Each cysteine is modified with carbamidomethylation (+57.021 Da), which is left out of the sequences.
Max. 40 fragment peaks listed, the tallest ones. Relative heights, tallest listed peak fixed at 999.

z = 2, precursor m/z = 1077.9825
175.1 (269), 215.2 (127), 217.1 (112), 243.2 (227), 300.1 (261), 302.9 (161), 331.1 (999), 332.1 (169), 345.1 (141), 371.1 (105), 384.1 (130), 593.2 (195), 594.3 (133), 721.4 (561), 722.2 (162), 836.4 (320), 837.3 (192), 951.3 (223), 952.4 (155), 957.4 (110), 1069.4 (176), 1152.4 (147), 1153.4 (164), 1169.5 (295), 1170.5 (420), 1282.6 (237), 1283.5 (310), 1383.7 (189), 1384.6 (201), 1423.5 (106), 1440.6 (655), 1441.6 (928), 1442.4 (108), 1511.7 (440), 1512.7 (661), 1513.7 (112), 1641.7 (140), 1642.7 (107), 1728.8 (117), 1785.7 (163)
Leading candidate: LEGAGSEAGTLW(diox)DDGAFDGVR - 0.90
Calculated monoisotopic mass: 2153.9502 Da
Precursor mass error: +0.1 ppm
Intensity explained: 59%
Stretches of unproven order: L1-E2, G5-E7, G15-A16, F17-D18, G19-V20
Fragment matches:
m/z 331.1: y3
m/z 1440.6: y13
m/z 721.4: y7
m/z 1511.7: y14
m/z 836.4: y8
m/z 1169.5: y10
m/z 175.1: y1
m/z 300.1: b3
m/z 1282.6: y11
m/z 243.2: b2
m/z 951.3: y9
m/z 1384.6: y12 M+1
m/z 593.2: y5
m/z 837.3: y8 M+1
m/z 1383.7: y12
m/z 722.2: y7 M+1
m/z 952.4: y9 M+1
m/z 1152.4: y10-NH3
m/z 215.2: a2
m/z 957.4: y19^2+
m/z 1423.5: y13-NH3
m/z 371.1: b4

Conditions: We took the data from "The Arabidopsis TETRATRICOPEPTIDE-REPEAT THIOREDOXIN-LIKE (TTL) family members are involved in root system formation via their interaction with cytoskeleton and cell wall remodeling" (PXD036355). Sample organism: Arabidopsis thaliana. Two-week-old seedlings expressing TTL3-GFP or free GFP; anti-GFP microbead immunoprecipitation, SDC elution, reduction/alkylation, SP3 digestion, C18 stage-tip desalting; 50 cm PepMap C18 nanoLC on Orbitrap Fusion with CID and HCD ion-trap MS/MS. Recorded for this sample: material: seedlings (2-week-old); extract: anti-GFP immunoprecipitate. For digestion, trypsin was used. Instrument: Orbitrap Fusion. MS2 resolution: low (0.5 m/z tolerance).